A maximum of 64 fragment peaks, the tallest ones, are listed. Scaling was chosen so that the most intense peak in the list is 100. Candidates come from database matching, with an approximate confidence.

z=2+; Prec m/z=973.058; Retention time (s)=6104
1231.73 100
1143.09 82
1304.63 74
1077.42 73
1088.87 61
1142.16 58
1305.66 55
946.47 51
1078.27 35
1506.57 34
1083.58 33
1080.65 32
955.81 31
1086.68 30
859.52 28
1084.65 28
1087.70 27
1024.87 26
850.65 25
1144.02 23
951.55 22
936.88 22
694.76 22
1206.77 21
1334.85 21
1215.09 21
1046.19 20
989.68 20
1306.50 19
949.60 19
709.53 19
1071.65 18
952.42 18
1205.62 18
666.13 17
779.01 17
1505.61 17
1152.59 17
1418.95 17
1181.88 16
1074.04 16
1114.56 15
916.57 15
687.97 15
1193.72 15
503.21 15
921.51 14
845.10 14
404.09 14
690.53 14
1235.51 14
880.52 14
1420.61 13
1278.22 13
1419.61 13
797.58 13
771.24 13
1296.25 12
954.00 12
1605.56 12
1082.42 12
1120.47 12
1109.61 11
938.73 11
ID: LLIVSN(+0.98)PVDILTYVAWK 25%; else LIIVSN(+0.98)PVDILTYVAWK 10%
What each peak is (first sequence): y3+ 404.09, y4+ 503.21, y5+ 666.13, y7+ 880.52, y16++ 916.57, y11+ 1304.63, y11+ isotope 1305.66, y12+ 1419.61, y12+ isotope 1420.61, y13+ 1506.57

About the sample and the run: The peptides result from digestion with trypsin. Fragmentation by CID. MS2 resolution: low (0.5 m/z tolerance).